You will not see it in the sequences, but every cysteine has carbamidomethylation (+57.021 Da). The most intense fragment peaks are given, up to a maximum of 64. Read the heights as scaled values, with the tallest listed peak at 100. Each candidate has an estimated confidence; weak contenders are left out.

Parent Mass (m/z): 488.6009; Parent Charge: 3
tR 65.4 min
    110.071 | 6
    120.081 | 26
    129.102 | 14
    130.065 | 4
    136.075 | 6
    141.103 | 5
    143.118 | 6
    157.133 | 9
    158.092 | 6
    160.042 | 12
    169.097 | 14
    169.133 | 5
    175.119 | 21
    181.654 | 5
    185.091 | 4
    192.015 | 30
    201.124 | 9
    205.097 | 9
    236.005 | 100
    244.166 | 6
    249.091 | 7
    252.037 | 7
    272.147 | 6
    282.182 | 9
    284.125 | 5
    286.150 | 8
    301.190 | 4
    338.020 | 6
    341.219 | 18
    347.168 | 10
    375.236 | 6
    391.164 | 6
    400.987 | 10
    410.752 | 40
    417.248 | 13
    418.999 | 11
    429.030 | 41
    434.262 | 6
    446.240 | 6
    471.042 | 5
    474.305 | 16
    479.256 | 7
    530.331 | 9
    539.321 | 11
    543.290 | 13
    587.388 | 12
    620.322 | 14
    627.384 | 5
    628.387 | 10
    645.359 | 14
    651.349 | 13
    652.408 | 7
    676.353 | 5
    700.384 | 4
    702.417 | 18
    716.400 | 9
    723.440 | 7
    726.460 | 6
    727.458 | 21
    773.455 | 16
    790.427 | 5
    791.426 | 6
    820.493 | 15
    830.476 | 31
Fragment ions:
110.071: imm. H
158.092: y1-NH3
175.119: y1
286.150: y2-H2O
417.248: y3
530.331: y4
645.359: y5
651.349: b6
716.400: y6
Proposed sequence: LLHSEAPADIIER (prob. 0.90)
Mods: none | Calculated monoisotopic mass: 1462.7780 Da | Mass error: +2.0 ppm | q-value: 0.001 | Protein match: HTH-type transcriptional repressor Rv3405c (Rv3405c, P9WMC3) | Organism: Mycobacterium tuberculosis | Observed mass: 1462.781 Da | Order not shown by the fragments: L1-A6, I11-E12
Probable co-eluting peptide: FGADIVVTR (2+, m/z 489.27): b2 205.097, y3 375.236, b4 391.164, y4 474.305, y5 587.388, y6 702.417, y7 773.455, y8 830.476

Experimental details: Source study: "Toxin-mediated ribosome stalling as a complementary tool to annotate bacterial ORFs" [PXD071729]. Source organism: Mycobacterium tuberculosis H37Rv. The peptides result from digestion with trypsin. MS instrument: Orbitrap Eclipse.